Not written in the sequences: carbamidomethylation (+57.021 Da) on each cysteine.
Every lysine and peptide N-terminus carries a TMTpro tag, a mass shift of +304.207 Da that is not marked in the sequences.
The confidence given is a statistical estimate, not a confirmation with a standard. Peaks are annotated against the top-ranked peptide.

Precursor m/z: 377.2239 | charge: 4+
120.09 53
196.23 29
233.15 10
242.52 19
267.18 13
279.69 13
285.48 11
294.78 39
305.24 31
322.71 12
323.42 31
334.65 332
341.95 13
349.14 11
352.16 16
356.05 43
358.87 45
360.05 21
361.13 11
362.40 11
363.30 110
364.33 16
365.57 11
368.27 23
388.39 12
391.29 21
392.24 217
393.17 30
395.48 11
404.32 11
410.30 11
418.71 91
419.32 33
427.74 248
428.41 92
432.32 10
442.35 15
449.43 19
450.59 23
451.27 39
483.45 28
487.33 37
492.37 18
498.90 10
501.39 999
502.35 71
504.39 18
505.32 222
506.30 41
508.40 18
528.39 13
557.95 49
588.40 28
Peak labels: y1 = 451.27; y2 = 588.40; y2(2+) = 294.78; y3(2+) = 363.30; y4(2+) = 427.74; y5(2+) = 501.39; y5(3+) = 334.65; y6(2+) = 557.95; b1 = 392.24; b2 = 505.32; b4(2+) = 391.29; y4-18(2+) = 418.71; b2-18 = 487.33; Imm-F = 120.09; b1 13C = 393.17; b2 13C = 506.30
Likeliest peptide: SLFEHHK
Estimated confidence: 0.99
Modified residues: only the fixed ones
Chemical formula: C57[13C]14H110N14[15N]4O17
Precursor error: +1.2 ppm
Matched intensity: 76%
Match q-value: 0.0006
Residues whose order the peaks leave open: none

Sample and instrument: Derived from Homo sapiens. Recorded for this sample: material: retina (macular punch inferior to fovea); mixed in multiplex: post-mortem interval 12 h and 18 h, 7 donors; fraction: high pH fraction 31% acetonitrile. The digestion used trypsin. Recorded with CID fragmentation (instrument: Orbitrap Eclipse). Expect fragment mass errors of up to 0.5 m/z.